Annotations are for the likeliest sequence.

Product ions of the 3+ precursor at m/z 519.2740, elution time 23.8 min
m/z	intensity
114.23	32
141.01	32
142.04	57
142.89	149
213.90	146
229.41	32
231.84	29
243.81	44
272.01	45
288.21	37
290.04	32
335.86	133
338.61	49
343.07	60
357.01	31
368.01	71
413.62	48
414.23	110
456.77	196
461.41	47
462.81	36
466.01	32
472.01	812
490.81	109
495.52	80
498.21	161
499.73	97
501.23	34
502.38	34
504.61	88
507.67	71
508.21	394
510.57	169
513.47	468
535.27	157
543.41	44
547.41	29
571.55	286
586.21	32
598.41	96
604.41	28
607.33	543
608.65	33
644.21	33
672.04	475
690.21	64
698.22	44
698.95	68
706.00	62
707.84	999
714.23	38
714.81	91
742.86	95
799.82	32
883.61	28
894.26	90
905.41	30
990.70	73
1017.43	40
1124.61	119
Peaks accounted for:
- b2, 142.89
- b3, 213.90
- b4, 343.07
- b5, 414.23
- y8++, 456.77
- y13+++, 472.01
- y14+++, 495.52
- y9-H2O++, 498.21
- parent-H2O+++, 513.47
- y11-H2O++, 598.41
- y11++, 607.33
- b7, 644.21
- y12++, 672.04
- y13++, 707.84
- y14++, 742.86
Assignment: AAAEAETVHAHAHLK
Match confidence: 99%
Chemical formula: C67H106N22O21; Precursor mass error: +6.3 ppm; Matched intensity: 58%; Backbone bonds with an ion: 6 of 14; Species: Desulfonema magnum; Observed mass: 1554.800 Da

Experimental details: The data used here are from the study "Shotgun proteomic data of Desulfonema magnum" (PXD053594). The sample comes from Desulfonema magnum str. Montpellier. Cell pellets lysed in urea/thiourea buffer, reduced, alkylated, in-solution trypsin digest (1 µg); nanoLC trap-column with 25 cm C18 column, 240 min gradient; captive spray ESI, amaZon speed ETD ion trap, positive mode, top-20 MS/MS. Sample conditions: material: cells; medium: 4-hydroxybenzoate; extract: whole-cell lysate, in-solution tryptic digest (shotgun). The digest was prepared with trypsin. Source instrument: Bruker Daltonics amaZon series. Fragment m/z values are accurate only to about 0.5.